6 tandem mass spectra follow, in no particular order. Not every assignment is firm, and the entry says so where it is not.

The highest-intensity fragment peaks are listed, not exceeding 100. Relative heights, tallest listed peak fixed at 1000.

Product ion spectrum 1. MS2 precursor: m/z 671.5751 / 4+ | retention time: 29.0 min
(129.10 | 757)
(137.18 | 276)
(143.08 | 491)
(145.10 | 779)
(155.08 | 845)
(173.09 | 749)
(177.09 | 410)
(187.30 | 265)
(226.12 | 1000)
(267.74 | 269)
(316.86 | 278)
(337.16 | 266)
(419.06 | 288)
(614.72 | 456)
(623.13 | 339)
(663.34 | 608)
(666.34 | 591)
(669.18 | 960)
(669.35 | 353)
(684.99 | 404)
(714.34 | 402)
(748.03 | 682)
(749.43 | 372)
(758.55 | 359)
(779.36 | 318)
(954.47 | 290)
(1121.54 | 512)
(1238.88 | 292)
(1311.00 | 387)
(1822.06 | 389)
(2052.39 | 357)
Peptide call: no reliable match
Neutral mass: 2682.271 Da

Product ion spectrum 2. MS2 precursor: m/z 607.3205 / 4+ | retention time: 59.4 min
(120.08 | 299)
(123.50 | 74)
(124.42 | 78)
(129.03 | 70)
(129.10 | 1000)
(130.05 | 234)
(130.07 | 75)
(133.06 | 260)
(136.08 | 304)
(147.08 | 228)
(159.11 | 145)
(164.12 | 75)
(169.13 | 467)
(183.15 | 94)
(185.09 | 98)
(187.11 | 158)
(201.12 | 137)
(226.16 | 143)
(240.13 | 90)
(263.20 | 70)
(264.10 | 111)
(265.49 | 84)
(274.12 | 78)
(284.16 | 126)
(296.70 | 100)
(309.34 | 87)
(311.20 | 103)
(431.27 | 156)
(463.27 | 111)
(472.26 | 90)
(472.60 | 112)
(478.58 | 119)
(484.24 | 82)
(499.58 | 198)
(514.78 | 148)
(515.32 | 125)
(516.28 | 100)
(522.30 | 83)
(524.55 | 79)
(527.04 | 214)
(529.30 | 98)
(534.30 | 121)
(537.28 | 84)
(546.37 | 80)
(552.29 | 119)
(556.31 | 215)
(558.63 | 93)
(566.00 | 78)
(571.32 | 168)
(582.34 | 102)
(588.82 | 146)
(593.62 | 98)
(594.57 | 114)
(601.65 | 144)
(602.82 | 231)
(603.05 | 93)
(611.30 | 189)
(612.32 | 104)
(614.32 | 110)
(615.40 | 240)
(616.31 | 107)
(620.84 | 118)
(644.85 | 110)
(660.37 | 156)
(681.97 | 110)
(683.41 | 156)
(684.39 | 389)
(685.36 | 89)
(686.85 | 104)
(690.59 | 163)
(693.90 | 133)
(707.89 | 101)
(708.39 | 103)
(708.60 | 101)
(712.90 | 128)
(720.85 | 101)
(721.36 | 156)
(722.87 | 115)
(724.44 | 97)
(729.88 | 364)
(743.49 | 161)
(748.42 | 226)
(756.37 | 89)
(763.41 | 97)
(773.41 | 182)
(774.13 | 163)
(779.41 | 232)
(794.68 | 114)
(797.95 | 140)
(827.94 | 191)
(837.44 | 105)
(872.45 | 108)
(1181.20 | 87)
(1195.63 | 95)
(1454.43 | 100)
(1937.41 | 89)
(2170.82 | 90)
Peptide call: no reliable match
Neutral mass: 2425.253 Da

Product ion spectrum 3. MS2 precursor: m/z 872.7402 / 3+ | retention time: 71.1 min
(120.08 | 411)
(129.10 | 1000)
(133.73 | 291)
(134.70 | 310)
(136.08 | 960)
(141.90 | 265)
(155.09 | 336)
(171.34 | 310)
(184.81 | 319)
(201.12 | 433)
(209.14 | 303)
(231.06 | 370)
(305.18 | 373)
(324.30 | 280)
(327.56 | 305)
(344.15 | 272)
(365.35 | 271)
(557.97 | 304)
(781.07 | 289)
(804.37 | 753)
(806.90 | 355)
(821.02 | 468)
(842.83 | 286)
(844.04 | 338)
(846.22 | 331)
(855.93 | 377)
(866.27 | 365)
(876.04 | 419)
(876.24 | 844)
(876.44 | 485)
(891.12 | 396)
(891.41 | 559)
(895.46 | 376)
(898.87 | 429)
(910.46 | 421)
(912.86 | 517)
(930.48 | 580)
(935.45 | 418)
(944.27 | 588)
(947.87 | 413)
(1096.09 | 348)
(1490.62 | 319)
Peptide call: DDLQQSGKEQFEYLQQSATDKAS
Conf.: 55%
Lower-ranked matches: anything else (confidence 45%)
Neutral mass: 2615.199 Da
Ions assigned: Imm-Y = 136.08 | y9 = 935.45 | Imm-F = 120.08 | y3 = 305.18 | b2 = 231.06 | b3 = 344.15

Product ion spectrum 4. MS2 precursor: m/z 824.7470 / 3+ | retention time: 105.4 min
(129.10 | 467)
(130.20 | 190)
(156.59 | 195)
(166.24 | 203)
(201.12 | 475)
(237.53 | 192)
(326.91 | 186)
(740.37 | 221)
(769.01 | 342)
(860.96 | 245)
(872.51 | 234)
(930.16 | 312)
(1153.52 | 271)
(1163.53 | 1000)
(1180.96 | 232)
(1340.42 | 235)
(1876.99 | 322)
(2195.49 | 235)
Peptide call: no reliable match
Neutral mass: 2471.219 Da

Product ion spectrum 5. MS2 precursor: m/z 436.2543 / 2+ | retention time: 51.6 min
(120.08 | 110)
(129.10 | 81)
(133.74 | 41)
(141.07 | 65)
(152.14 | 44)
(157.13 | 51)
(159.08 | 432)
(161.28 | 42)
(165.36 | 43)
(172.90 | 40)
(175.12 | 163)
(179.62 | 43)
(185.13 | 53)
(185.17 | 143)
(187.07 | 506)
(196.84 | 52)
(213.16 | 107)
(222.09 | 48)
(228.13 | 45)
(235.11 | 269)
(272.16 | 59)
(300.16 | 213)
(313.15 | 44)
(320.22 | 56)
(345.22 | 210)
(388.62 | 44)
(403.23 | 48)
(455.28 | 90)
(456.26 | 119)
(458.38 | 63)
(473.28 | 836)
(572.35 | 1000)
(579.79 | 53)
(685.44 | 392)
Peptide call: DALVQGLR
Conf.: 95%
Source protein: Rho-associated protein kinase let-502 (LOC113493196, A0A7E5VF05)
Neutral mass: 870.494 Da
Ions assigned: y5 = 572.35 | y4 = 473.28 | b2 = 187.07 | a2 = 159.08 | y6 = 685.44 | b3 = 300.16 | y3 = 345.22 | y1 = 175.12 | int(LV-CO) = 185.17 | y4-NH3 = 456.26 | int(LV) = 213.16 | y4-H2O = 455.28 | a3 = 272.16 | int(AL) = 185.13 | int(AL-CO) = 157.13 | int(VQ) = 228.13

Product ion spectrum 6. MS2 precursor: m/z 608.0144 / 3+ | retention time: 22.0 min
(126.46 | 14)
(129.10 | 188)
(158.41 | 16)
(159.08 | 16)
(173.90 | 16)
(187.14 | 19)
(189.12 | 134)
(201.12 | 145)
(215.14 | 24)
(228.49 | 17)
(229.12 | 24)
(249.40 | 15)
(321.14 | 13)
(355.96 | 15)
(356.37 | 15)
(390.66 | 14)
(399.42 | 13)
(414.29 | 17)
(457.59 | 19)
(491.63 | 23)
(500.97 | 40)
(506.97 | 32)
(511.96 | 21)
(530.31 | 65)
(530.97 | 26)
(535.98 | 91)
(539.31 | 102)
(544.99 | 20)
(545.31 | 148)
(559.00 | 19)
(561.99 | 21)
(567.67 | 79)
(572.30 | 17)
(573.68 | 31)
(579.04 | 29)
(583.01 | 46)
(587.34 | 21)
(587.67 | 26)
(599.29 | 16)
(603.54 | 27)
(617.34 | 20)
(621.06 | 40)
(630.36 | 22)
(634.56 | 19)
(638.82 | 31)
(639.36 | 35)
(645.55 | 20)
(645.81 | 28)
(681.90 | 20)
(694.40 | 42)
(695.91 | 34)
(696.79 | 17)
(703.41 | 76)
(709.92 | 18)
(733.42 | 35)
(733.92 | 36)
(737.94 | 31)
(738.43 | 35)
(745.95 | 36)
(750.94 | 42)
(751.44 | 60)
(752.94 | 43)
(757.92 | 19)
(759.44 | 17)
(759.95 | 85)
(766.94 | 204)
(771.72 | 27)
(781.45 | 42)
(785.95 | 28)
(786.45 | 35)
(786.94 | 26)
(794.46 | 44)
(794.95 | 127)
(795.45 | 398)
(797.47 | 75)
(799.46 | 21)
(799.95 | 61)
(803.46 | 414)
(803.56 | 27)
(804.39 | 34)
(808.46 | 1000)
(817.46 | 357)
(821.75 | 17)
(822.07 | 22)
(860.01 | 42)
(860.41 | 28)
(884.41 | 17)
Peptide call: DIKYKTRRKSAAGGTLG
Conf.: 90%
Source protein: Regulatory protein zeste (LOC113498421, A0A7E5W0Y7)
Neutral mass: 1821.021 Da
Ions assigned: b15-H2O++ = 808.46 | b15++ = 817.46 | b14++ = 766.94 | a2 = 201.12 | y2 = 189.12 | y15++ = 797.47 | y14++ M+1 = 733.92 | y14++ = 733.42 | b13++ = 738.43 | b2 = 229.12 | b5-H2O = 630.36 | b12++ = 709.92

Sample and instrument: The specimen is from Trichoplusia ni. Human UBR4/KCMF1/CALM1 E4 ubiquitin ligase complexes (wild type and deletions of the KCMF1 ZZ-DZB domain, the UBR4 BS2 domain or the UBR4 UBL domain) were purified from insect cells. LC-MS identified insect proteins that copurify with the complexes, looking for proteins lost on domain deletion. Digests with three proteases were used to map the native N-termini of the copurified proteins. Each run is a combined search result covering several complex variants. Protein digestion was performed with Asp-N. Mass spectrometer Orbitrap Exploris 480, fragmentation HCD.